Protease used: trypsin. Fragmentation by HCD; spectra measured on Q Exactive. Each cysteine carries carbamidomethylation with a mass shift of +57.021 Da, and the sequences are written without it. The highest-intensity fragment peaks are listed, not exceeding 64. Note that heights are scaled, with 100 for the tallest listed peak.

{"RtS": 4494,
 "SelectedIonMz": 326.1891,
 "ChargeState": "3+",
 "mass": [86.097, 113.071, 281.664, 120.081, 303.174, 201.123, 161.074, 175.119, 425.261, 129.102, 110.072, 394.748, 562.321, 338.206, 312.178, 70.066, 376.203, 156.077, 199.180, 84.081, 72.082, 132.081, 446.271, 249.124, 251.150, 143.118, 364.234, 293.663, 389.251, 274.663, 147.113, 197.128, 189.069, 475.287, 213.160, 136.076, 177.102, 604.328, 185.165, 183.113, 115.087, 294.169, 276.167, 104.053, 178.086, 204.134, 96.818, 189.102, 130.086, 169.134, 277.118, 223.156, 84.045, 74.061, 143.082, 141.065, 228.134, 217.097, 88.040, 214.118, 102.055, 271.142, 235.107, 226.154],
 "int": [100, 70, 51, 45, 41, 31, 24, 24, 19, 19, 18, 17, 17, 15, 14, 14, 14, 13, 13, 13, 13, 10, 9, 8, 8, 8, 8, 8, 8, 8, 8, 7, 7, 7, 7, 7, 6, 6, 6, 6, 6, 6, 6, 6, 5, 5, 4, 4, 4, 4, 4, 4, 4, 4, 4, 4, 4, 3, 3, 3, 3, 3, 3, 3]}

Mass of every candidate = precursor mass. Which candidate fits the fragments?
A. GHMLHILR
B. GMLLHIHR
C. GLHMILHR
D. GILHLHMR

Best fit: B

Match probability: 0.99
Fragment ions:
| m/z | ion |
|---|---|
| 175.119 | y1 |
| 312.178 | y2 |
| 425.261 | y3 |
| 562.321 | y4 |
| 281.664 | y4 2+ |
| 338.206 | y5 2+ |
| 394.748 | y6 2+ |
| 189.069 | b2 |
| 294.169 | y2-H2O |
| 161.074 | a2 |
| 364.234 | int. LLH |
| 86.097 | immonium L/I |
| 104.053 | immonium M |
| 110.072 | immonium H |